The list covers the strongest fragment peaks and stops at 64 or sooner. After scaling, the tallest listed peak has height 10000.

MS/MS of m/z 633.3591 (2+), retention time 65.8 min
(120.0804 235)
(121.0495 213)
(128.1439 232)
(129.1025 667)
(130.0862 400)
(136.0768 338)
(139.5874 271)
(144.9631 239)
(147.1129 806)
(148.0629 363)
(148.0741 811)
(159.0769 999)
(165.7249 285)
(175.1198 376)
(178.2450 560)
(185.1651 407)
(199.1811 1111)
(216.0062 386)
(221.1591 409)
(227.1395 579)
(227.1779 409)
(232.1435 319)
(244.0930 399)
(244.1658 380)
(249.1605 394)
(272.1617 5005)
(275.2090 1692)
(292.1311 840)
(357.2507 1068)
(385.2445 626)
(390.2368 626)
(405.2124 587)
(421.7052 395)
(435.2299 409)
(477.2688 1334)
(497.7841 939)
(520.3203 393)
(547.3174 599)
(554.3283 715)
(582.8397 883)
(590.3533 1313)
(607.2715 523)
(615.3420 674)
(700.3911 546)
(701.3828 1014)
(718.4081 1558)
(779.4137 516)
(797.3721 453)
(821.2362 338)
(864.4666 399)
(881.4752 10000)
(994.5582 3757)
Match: TGLIYQISDKK - almost certain
Elemental formula: C57H96N14O18; Explained intensity: 76%; Bonds covered: 10 of 10; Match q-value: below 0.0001; Observed mass: 1264.704 Da
Ion assignments: 147.1129: y1; 275.2090: y2; 390.2368: y3; 477.2688: y4; 590.3533: y5; 718.4081: y6; 881.4752: y7; 994.5582: y8; 497.7841: y8++; 554.3283: y9++; 582.8397: y10++; 159.0769: b2; 272.1617: b3; 385.2445: b4; 129.1025: y1-H2O; 130.0862: y1-NH3; 701.3828: y6-NH3; 244.1658: a3; 357.2507: a4; 199.1811: LI-CO internal; 227.1779: LI internal; 292.1311: YQ internal; 405.2124: IYQ internal; 136.0768: immonium Y

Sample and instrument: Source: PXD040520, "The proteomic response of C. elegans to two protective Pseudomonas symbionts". Taxonomy: Caenorhabditis elegans. Sample conditions: material: whole body; genotype: wild type; treatment: Escherichia coli OP50 (control); time: 12 h post L4 (young adult); medium: peptone-free medium plates. Proteins were digested with trypsin. Acquisition details: instrument Orbitrap Fusion Lumos, fragmentation HCD.